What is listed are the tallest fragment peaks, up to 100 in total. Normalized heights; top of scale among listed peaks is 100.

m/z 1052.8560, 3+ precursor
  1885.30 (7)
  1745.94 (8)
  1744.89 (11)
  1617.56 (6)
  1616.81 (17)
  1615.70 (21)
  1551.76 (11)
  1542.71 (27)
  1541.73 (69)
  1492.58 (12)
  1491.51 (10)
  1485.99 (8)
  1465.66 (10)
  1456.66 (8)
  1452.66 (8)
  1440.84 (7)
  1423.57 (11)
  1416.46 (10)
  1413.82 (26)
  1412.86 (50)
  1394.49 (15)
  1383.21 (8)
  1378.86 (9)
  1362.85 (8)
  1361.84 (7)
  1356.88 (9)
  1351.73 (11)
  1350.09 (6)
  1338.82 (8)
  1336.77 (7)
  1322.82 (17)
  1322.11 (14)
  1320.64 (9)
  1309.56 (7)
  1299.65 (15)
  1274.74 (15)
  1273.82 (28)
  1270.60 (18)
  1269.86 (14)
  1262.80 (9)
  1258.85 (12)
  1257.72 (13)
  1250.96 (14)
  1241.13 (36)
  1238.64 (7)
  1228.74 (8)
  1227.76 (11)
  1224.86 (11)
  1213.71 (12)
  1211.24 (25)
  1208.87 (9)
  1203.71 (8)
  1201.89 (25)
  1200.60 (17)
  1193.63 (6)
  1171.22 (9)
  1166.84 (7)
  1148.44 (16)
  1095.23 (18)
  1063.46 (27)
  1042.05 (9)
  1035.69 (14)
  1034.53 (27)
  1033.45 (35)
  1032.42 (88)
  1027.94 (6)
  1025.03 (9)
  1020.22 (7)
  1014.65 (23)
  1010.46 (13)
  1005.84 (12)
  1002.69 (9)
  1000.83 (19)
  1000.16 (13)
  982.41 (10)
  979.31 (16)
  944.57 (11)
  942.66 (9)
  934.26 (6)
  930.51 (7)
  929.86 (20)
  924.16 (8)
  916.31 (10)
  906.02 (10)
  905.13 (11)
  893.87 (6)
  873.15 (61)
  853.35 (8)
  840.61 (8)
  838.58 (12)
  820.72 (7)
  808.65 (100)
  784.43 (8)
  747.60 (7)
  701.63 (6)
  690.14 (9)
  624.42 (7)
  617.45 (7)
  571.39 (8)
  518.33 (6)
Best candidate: AEEIAYGQGLPAVIEPNMPM[+15.9949]IDAIVEDVR, 0.50; AEEIAYGQGLPAVIEPNM[+15.9949]PMIDAIVEDVR, 0.45
Measured neutral mass: 3155.546 Da
Peak identities, assuming the first: 518.33 -> y4, 617.45 -> y5, 784.43 -> y7-NH3, 808.65 -> y14++, 873.15 -> y15++, 916.31 -> y8, 929.86 -> y16++, 942.66 -> b18++, 979.31 -> y17++, 1014.65 -> y18++, 1032.42 -> b10, 1033.45 -> b10 isotope, 1063.46 -> y19++, 1148.44 -> y21++, 1200.60 -> b12, 1241.13 -> y23++, 1270.60 -> b24++, 1273.82 -> y11, 1274.74 -> y11 isotope, 1299.65 -> b13, 1320.64 -> b25++, 1322.11 -> y24++, 1412.86 -> b14, 1413.82 -> b14 isotope, 1541.73 -> b15, 1542.71 -> b15 isotope, 1615.70 -> y14, 1616.81 -> y14 isotope, 1744.89 -> y15, 1745.94 -> y15 isotope

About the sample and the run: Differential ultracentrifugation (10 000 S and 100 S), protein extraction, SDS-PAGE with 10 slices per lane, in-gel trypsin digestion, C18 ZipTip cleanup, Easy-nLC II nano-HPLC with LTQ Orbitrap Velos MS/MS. The sample was digested using trypsin. Recorded with CID fragmentation (instrument: LTQ Orbitrap Velos). Fragment masses are of low resolution, good to about 0.5 m/z.